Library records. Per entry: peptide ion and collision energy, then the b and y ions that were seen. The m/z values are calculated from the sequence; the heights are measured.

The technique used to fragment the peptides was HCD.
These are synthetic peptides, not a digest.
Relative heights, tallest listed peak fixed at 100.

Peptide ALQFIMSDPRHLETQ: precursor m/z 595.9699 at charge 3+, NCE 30
147.08 Th / 52 y1
185.13 Th / 52 b2
248.12 Th / 40 y2
313.19 Th / 41 b3
377.17 Th / 4 y3
392.21 Th / 4 y6^2+
440.74 Th / 100 y7^2+
460.26 Th / 15 b4
490.25 Th / 4 y4
498.25 Th / 1 y8^2+
541.76 Th / 19 y9^2+
573.34 Th / 4 b5
607.29 Th / 62 y10^2+
627.31 Th / 6 y5
663.83 Th / 49 y11^2+
737.36 Th / 79 y12^2+
769.89 Th / 2 b13^2+
783.41 Th / 4 y6
801.39 Th / 34 y13^2+
857.93 Th / 2 y14^2+
880.46 Th / 91 y7
995.49 Th / 6 y8
1082.52 Th / 19 y9
1213.56 Th / 25 y10
1326.65 Th / 8 y11

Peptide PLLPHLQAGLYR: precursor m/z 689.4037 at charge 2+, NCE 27
175.12 Th / 5 y1
211.14 Th / 58 b2
324.23 Th / 25 b3
421.28 Th / 2 b4
451.27 Th / 2 y3
479.27 Th / 18 y8^2+
508.29 Th / 2 y4
527.79 Th / 90 y9^2+
558.34 Th / 2 b5
579.32 Th / 6 y5
584.34 Th / 35 y10^2+
640.88 Th / 6 y11^2+
671.42 Th / 1 b6
707.38 Th / 12 y6
820.47 Th / 15 y7
957.53 Th / 9 y8
1054.58 Th / 100 y9
1167.66 Th / 7 y10

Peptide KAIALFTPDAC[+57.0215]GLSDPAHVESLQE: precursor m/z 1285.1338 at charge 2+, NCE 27
200.14 Th / 2 b2
276.12 Th / 5 y2
313.22 Th / 14 b3
384.26 Th / 27 b4
389.20 Th / 1 y3
476.24 Th / 2 y4
497.34 Th / 51 b5
605.28 Th / 5 y5
644.41 Th / 56 b6
704.35 Th / 7 y6
745.46 Th / 100 b7
841.41 Th / 16 y7
912.44 Th / 2 y8
912.91 Th / 7 y17^2+
957.54 Th / 21 b9
963.43 Th / 3 y18^2+
983.00 Th / 25 b19^2+
1009.49 Th / 72 y9
1028.58 Th / 8 b10
1036.97 Th / 1 y19^2+
1047.52 Th / 32 b20^2+
1091.04 Th / 19 b21^2+
1093.51 Th / 2 y20^2+
1124.52 Th / 8 y10
1129.03 Th / 3 y21^2+
1147.58 Th / 29 b22^2+
1185.57 Th / 4 y22^2+
1188.61 Th / 6 b11
1211.61 Th / 51 b23^2+
1221.09 Th / 2 y23^2+
1245.63 Th / 1 b12
1358.71 Th / 4 b13
1381.66 Th / 4 y13
1445.75 Th / 2 b14
1560.77 Th / 4 b15

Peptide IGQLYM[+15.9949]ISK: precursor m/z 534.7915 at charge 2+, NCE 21
147.11 Th / 15 y1
171.11 Th / 23 b2
234.14 Th / 21 y2
299.17 Th / 70 b3
329.17 Th / 2 y5^2+
347.23 Th / 11 y3
412.26 Th / 29 b4
449.74 Th / 75 y7^2+
478.25 Th / 21 y8^2+
494.26 Th / 20 y4
575.32 Th / 5 b5
657.33 Th / 87 y5
722.35 Th / 6 b6
770.41 Th / 81 y6
835.44 Th / 10 b7
898.47 Th / 25 y7
922.47 Th / 8 b8
955.49 Th / 100 y8

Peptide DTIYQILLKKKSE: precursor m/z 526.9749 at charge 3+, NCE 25
148.06 Th / 1 y1
217.08 Th / 18 b2
235.09 Th / 1 y2
310.19 Th / 1 y5^2+
330.17 Th / 3 b3
363.19 Th / 1 y3
366.73 Th / 1 y6^2+
423.28 Th / 1 y7^2+
479.82 Th / 2 y8^2+
491.28 Th / 1 y4
493.23 Th / 1 b4
543.85 Th / 13 y9^2+
619.38 Th / 1 y5
621.29 Th / 1 b5
625.38 Th / 100 y10^2+
672.92 Th / 1 b11^2+
681.92 Th / 74 y11^2+
716.43 Th / 1 b12^2+
732.45 Th / 2 y12^2+
732.46 Th / 2 y6
734.37 Th / 1 b6
845.55 Th / 1 y7
958.63 Th / 1 y8
1086.69 Th / 1 y9

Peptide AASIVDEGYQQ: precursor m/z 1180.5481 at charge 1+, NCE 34
143.08 Th / 24 b2
147.08 Th / 21 y1
230.11 Th / 100 b3
275.14 Th / 58 y2
343.20 Th / 70 b4
438.20 Th / 9 y3
442.27 Th / 22 b5
495.22 Th / 6 y4
557.29 Th / 12 b6
624.26 Th / 4 y5
686.34 Th / 2 b7
739.29 Th / 2 y6
743.36 Th / 8 b8
906.42 Th / 3 b9
1034.48 Th / 3 b10

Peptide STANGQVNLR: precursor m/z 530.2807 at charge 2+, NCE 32
175.12 Th / 100 y1
189.09 Th / 21 b2
288.20 Th / 9 y2
402.25 Th / 16 y3
501.31 Th / 27 y4
629.37 Th / 9 y5
686.39 Th / 50 y6
800.44 Th / 49 y7
871.47 Th / 50 y8

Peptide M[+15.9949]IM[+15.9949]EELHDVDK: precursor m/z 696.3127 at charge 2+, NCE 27
147.11 Th / 28 y1
261.13 Th / 54 b2
262.14 Th / 53 y2
361.21 Th / 33 y3
408.16 Th / 26 b3
476.24 Th / 46 y4
516.21 Th / 5 b8^2+
537.20 Th / 10 b4
565.75 Th / 2 b9^2+
566.25 Th / 45 y9^2+
613.29 Th / 52 y5
622.79 Th / 20 y10^2+
666.25 Th / 21 b5
726.38 Th / 34 y6
779.33 Th / 11 b6
855.42 Th / 30 y7
916.39 Th / 14 b7
984.46 Th / 56 y8
1031.42 Th / 22 b8
1130.49 Th / 20 b9
1131.50 Th / 100 y9
1244.58 Th / 8 y10
1245.51 Th / 19 b10

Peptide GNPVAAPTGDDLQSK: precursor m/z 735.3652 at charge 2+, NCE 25
147.11 Th / 1 y1
172.07 Th / 3 b2
234.14 Th / 2 y2
269.12 Th / 13 b3
362.20 Th / 2 y3
368.19 Th / 12 b4
439.23 Th / 10 b5
475.29 Th / 3 y4
480.74 Th / 3 y9^2+
510.27 Th / 24 b6
516.25 Th / 2 y10^2+
590.31 Th / 3 y5
607.32 Th / 1 b7
649.83 Th / 57 y13^2+
762.36 Th / 3 y7
863.41 Th / 2 y8
960.46 Th / 100 y9
1031.50 Th / 38 y10
1102.54 Th / 46 y11
1201.61 Th / 4 y12
1236.59 Th / 1 b13
1298.66 Th / 3 y13

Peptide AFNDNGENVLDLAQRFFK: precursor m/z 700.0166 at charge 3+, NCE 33
147.11 Th / 22 y1
219.11 Th / 100 b2
294.18 Th / 20 y2
333.16 Th / 10 b3
398.73 Th / 7 y6^2+
441.25 Th / 14 y3
448.18 Th / 8 b4
455.27 Th / 15 y7^2+
512.78 Th / 10 y8^2+
569.32 Th / 32 y9^2+
597.35 Th / 18 y4
618.86 Th / 14 y10^2+
675.88 Th / 48 y11^2+
725.41 Th / 31 y5
740.40 Th / 15 y12^2+
768.91 Th / 93 y13^2+
796.45 Th / 58 y6
825.93 Th / 77 y14^2+
883.45 Th / 56 y15^2+
909.53 Th / 76 y7
940.47 Th / 92 y16^2+
1024.56 Th / 86 y8
1137.64 Th / 91 y9
1236.71 Th / 20 y10
1350.75 Th / 18 y11
1536.82 Th / 4 y13